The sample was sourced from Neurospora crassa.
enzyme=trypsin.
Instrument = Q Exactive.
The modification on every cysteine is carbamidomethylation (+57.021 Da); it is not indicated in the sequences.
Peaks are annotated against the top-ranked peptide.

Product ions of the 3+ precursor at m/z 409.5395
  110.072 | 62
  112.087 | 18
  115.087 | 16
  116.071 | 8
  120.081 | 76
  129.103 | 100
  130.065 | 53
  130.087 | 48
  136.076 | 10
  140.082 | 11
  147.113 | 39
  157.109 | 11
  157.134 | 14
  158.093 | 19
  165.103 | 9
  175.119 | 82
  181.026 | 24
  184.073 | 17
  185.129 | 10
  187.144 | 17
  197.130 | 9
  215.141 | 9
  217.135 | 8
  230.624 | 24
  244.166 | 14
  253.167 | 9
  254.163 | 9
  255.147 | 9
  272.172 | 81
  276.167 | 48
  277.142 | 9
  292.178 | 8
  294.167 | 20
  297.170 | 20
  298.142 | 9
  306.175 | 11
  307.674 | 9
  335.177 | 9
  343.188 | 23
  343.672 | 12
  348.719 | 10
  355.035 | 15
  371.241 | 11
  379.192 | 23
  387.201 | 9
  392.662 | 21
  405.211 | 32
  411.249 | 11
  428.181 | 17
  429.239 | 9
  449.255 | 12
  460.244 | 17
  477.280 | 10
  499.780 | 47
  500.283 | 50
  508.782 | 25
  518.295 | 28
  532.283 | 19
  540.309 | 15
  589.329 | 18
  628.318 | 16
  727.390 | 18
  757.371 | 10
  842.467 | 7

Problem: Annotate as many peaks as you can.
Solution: 175.119 y1 +R, 276.167 y2 +T, 405.211 y3 +E, 518.295 y4 +L, 589.329 y5 +A, 343.188 b2 +RW, 157.109 y1-H2O, 158.093 y1-NH3, 387.201 y3-H2O, 500.283 y4-H2O, 540.309 b4-H3PO4, 306.175 b5-H3PO4²⁺, 112.087 imm(R-NH3)

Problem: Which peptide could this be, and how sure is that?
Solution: RWS[Phospho]KALETR
Estimated confidence: 0.99

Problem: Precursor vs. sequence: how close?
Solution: Theoretical m/z = 409.5396, thus error = -0.2 ppm.